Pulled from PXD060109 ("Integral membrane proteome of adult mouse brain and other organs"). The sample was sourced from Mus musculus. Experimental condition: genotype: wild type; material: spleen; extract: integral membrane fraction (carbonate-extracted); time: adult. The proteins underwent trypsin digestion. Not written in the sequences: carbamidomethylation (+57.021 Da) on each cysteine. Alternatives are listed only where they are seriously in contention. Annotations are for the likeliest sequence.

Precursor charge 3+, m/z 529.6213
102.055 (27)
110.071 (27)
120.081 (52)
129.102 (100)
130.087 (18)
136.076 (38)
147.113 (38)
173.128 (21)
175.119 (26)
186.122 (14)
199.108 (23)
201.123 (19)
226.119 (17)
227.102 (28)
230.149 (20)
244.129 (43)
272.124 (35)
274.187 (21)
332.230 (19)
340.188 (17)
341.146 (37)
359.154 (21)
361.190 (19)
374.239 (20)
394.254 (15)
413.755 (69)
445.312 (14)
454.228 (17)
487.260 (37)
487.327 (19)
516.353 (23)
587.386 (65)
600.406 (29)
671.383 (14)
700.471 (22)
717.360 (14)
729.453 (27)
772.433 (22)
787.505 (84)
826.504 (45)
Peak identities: 102.06 [imm E], 129.10 [y1-18], 130.09 [y1-17], 147.11 [y1], 230.15 [b2], 272.12 [internal-PSS], 340.19 [internal-PEL], 361.19 [b3], 374.24 [y3], 413.76 [y7^2], 487.33 [y4], 600.41 [y5], 729.45 [y6], 826.50 [y7]
Top hit: TKMPSSEPELIQVK
Est. probability: 99%
Not ruled out: nothing close
Mods: none
Mass error: +2.2 ppm
Cleavages seen: 8 of 13
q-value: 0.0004
Source protein: Neutral amino acid transporter B(0) (Slc1a5, P51912)
Observed mass: 1585.842 Da